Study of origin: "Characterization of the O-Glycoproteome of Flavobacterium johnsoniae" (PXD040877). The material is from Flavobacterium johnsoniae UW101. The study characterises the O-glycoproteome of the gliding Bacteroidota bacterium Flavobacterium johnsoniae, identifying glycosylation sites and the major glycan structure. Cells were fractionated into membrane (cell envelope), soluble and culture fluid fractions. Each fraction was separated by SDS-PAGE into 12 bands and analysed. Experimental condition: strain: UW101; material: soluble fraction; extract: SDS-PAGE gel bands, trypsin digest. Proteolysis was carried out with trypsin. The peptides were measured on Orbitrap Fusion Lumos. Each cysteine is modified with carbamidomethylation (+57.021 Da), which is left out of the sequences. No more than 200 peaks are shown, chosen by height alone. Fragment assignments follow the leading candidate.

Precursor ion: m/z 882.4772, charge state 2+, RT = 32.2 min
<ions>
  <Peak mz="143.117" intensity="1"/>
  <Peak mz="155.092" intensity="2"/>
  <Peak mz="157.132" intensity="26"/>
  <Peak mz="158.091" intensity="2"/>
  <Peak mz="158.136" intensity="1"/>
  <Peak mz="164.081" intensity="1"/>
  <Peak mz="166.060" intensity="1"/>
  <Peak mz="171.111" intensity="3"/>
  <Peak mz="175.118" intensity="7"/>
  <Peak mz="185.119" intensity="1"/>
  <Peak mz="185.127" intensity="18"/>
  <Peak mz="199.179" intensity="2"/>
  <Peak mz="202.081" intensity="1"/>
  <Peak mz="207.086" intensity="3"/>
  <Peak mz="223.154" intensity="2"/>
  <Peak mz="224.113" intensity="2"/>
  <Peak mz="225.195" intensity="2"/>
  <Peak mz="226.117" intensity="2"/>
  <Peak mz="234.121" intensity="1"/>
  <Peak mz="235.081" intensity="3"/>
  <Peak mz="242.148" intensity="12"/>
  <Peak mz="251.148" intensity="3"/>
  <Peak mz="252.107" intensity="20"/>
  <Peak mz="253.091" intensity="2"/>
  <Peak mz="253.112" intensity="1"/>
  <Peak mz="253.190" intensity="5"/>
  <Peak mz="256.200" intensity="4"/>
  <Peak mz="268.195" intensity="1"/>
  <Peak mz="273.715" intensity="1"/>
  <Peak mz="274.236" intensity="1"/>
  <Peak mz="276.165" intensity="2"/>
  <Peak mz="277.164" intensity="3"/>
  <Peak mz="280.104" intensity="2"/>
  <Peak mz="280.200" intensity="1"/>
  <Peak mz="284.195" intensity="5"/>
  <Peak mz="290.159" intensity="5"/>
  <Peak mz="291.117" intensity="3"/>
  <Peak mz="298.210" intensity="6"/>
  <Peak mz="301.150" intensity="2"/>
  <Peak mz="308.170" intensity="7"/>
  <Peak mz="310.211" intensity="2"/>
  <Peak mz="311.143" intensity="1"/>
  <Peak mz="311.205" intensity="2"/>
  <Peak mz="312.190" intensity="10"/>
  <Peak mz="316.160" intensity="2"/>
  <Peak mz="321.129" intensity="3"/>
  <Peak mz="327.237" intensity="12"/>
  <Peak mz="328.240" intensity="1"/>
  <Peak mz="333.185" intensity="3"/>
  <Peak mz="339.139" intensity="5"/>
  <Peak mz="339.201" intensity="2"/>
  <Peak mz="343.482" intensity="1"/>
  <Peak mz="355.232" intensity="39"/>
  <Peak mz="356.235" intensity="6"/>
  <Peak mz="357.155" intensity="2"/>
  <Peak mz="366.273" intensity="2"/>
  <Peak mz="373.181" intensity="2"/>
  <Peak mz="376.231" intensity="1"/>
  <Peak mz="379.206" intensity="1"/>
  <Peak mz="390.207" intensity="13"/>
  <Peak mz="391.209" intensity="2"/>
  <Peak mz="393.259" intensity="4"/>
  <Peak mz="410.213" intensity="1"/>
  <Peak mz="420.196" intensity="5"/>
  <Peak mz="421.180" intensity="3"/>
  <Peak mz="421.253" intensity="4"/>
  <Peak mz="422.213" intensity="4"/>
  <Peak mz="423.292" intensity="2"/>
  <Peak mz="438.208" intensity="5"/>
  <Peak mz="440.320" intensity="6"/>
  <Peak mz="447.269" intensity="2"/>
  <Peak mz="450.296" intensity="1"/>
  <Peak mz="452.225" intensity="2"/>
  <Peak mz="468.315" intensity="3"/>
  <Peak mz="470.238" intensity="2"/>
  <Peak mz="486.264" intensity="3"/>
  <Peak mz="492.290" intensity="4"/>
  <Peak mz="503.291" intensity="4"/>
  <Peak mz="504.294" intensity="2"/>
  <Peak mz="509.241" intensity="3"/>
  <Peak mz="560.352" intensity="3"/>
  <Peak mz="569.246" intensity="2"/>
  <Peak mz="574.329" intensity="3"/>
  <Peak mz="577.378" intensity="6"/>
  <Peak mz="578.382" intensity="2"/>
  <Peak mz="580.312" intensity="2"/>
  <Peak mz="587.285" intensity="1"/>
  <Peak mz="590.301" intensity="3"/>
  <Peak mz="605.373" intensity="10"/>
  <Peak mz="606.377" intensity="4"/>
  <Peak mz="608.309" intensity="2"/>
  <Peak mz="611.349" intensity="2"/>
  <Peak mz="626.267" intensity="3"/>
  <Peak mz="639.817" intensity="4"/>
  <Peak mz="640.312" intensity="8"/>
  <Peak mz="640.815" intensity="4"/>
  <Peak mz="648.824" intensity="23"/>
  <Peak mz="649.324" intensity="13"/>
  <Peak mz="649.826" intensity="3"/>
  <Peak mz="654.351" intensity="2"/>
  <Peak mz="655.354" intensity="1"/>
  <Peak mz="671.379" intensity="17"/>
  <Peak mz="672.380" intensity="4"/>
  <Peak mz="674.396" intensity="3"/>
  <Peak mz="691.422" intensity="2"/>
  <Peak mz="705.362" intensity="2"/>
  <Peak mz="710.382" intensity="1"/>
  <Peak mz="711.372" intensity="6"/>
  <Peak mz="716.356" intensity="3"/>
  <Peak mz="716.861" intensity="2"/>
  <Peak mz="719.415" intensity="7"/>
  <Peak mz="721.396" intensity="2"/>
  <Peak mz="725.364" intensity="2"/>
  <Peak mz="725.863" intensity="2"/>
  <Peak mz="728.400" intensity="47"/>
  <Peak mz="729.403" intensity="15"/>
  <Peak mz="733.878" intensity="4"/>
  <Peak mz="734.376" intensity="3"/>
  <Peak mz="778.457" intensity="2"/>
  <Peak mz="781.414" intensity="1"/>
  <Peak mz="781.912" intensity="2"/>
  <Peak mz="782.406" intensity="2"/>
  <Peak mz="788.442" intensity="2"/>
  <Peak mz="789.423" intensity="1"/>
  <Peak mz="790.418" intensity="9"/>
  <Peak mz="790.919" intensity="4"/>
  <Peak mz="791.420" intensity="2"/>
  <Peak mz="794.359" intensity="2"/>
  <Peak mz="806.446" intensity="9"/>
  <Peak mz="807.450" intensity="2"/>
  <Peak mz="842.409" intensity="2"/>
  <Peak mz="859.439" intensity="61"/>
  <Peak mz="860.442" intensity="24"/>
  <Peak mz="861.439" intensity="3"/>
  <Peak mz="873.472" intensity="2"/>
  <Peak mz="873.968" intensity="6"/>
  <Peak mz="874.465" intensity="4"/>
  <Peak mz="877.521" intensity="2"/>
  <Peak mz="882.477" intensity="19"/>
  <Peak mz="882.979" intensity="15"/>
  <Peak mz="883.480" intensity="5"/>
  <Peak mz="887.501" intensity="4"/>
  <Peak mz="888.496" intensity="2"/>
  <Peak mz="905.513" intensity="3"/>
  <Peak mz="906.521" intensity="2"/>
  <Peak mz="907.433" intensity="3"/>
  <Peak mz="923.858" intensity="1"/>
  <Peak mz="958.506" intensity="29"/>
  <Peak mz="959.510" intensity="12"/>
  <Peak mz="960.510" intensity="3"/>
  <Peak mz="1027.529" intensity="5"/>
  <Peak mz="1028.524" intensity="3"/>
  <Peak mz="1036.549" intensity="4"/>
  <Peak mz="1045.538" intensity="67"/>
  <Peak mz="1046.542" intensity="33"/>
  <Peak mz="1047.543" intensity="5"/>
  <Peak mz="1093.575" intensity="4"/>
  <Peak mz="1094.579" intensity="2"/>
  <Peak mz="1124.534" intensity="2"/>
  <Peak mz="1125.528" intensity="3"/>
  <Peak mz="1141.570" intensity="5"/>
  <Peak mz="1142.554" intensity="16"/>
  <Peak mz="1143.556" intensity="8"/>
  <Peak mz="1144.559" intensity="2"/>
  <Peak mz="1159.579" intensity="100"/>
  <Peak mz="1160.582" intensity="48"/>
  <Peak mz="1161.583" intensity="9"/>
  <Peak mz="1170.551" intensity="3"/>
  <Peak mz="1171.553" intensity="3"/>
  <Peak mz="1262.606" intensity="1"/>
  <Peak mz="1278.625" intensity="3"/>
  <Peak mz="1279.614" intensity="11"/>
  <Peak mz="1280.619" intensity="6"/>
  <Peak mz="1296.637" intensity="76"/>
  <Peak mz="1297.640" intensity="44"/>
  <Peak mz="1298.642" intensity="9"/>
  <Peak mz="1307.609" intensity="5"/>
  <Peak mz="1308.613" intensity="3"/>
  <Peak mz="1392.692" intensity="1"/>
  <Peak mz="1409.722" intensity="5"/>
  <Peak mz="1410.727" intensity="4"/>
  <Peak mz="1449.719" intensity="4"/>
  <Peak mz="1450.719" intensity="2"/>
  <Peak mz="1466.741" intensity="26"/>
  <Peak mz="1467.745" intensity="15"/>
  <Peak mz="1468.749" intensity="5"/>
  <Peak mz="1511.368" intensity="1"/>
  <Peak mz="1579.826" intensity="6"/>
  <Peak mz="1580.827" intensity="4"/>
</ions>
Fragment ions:
m/z 175.118: y(1) +R
m/z 276.165: y(2) +T
m/z 333.185: y(3) +G
m/z 390.207: y(4) +G
m/z 503.291: y(5) +L
m/z 574.329: y(6) +A
m/z 671.379: y(7) +P
m/z 728.400: y(8) +G
m/z 859.439: y(9) +M
m/z 958.506: y(10) +V
m/z 1045.538: y(11) +S
m/z 1159.579: y(12) +N
m/z 1296.637: y(13) +H
m/z 648.824: y(13) 2+
m/z 1409.722: y(14) +I
m/z 705.362: y(14) 2+
m/z 1466.741: y(15) +G
m/z 733.878: y(15) 2+
m/z 1579.826: y(16) +I
m/z 790.418: y(16) 2+
m/z 185.127: b(2) +AI
m/z 298.210: b(3) +I
m/z 355.232: b(4) +G
m/z 468.315: b(5) +I
m/z 605.373: b(6) +H
m/z 719.415: b(7) +N
m/z 806.446: b(8) +S
m/z 905.513: b(9) +V
m/z 1036.549: b(10) +M
m/z 1093.575: b(11) +G
m/z 158.091: y(1)-NH3
m/z 316.160: y(3)-NH3
m/z 373.181: y(4)-NH3
m/z 486.264: y(5)-NH3
m/z 654.351: y(7)-NH3
m/z 711.372: y(8)-NH3
m/z 842.409: y(9)-NH3
m/z 1027.529: y(11)-H2O
m/z 1141.570: y(12)-H2O
m/z 1142.554: y(12)-NH3
m/z 1278.625: y(13)-H2O
m/z 1279.614: y(13)-NH3
m/z 639.817: y(13)-H2O 2+
m/z 640.312: y(13)-NH3 2+
m/z 1392.692: y(14)-NH3
m/z 1449.719: y(15)-NH3
m/z 725.364: y(15)-NH3 2+
m/z 781.414: y(16)-H2O 2+
m/z 280.200: b(3)-H2O
m/z 788.442: b(8)-H2O
m/z 789.423: b(8)-NH3
m/z 887.501: b(9)-H2O
m/z 157.132: a(2)
m/z 327.237: a(4)
m/z 440.320: a(5)
m/z 577.378: a(6)
m/z 691.422: a(7)
m/z 778.457: a(8)
m/z 877.521: a(9)
m/z 873.472: p-H2O 2+
m/z 873.968: p-NH3 2+
m/z 882.477: p 2+
m/z 143.117: int(IG-CO)
m/z 171.111: int(IG)
m/z 202.081: int(NS)
m/z 223.154: int(IH-CO)
m/z 224.113: int(HN-CO)
m/z 226.117: int(GPA)
m/z 242.148: int(ALG)
m/z 251.148: int(IH)
m/z 252.107: int(HN)
m/z 284.195: int(IIG)
m/z 301.150: int(NSV)
m/z 308.170: int(GIH)
m/z 321.129: int(HNS-H2O)
m/z 339.139: int(HNS)
m/z 339.201: int(GPAL)
m/z 357.155: int(MGPA)
m/z 421.253: int(IGIH)
m/z 422.213: int(GIHN)
m/z 438.208: int(HNSV)
m/z 452.225: int(IHNS)
m/z 158.136: a(2) M+1
m/z 253.112: int(HN) M+1
m/z 328.240: a(4) M+1
m/z 356.235: b(4) M+1
m/z 391.209: y(4) M+1
m/z 504.294: y(5) M+1
m/z 578.382: a(6) M+1
m/z 606.377: b(6) M+1
m/z 640.815: y(13)-NH3 2+ M+1
m/z 649.324: y(13) 2+ M+1
m/z 649.826: y(13) 2+ M+2
m/z 655.354: y(7)-NH3 M+1
m/z 672.380: y(7) M+1
m/z 725.863: y(15)-NH3 2+ M+1
m/z 729.403: y(8) M+1
m/z 734.376: y(15) 2+ M+1
m/z 781.912: y(16)-H2O 2+ M+1
m/z 790.919: y(16) 2+ M+1
m/z 791.420: y(16) 2+ M+2
m/z 807.450: b(8) M+1
m/z 860.442: y(9) M+1
m/z 861.439: y(9) M+2
m/z 874.465: p-NH3 2+ M+1
m/z 882.979: p 2+ M+1
m/z 883.480: p 2+ M+2
m/z 906.521: b(9) M+1
m/z 959.510: y(10) M+1
m/z 960.510: y(10) M+2
m/z 1028.524: y(11)-H2O M+1
m/z 1046.542: y(11) M+1
m/z 1047.543: y(11) M+2
m/z 1094.579: b(11) M+1
m/z 1143.556: y(12)-NH3 M+1
m/z 1144.559: y(12)-NH3 M+2
m/z 1160.582: y(12) M+1
m/z 1161.583: y(12) M+2
m/z 1280.619: y(13)-NH3 M+1
m/z 1297.640: y(13) M+1
m/z 1298.642: y(13) M+2
m/z 1410.727: y(14) M+1
m/z 1450.719: y(15)-NH3 M+1
m/z 1467.745: y(15) M+1
m/z 1468.749: y(15) M+2
m/z 1580.827: y(16) M+1
Assignment: AIIGIHNSVMGPALGGTR
Confidence: 0.99
Lower-ranked matches: nothing close
PTMs: none
Molecular formula: C76H130N24O22S
Monoisotopic mass: 1762.9512 Da
Precursor error: -6.4 ppm
Matched intensity: 89%
Protein match: Leucine dehydrogenase (Fjoh_2201, A5FHT8)
Residues: 66-83
Protein's organism: Flavobacterium johnsoniae